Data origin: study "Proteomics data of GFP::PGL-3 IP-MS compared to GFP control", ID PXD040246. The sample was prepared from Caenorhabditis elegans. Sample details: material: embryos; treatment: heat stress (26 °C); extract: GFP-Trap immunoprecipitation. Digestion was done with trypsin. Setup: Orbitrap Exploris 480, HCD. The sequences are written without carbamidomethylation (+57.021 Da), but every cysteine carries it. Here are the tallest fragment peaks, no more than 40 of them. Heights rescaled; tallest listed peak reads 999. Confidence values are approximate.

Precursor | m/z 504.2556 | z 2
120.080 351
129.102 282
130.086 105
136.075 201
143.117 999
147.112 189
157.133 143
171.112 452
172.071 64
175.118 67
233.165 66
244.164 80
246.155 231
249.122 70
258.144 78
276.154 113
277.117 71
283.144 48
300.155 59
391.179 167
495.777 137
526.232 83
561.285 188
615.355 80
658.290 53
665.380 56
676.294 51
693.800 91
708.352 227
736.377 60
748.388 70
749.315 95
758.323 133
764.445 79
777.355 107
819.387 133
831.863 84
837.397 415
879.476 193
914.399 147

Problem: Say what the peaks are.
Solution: y1 = 147.112; y2 = 276.154; y3 = 391.179; y5 = 561.285; y6 = 708.352; y7 = 837.397; b2 = 171.112; b3 = 300.155; y1-H2O = 129.102; y1-NH3 = 130.086; y2-H2O = 258.144; y7-H2O = 819.387; a2 = 143.117; internal-EF-CO = 249.122; internal-EF = 277.117; Imm-F = 120.080

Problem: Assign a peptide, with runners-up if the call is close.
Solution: AVEFGIDEK
Probability: 99%
Other possibilities: none found

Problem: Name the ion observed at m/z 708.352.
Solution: m/z 708.352 is assigned as y6, that is, the last 6 residues (FGIDEK), charge 1+.

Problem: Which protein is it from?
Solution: Glucose-6-phosphate isomerase (gpi-1, Q7K707), residues 286 to 294.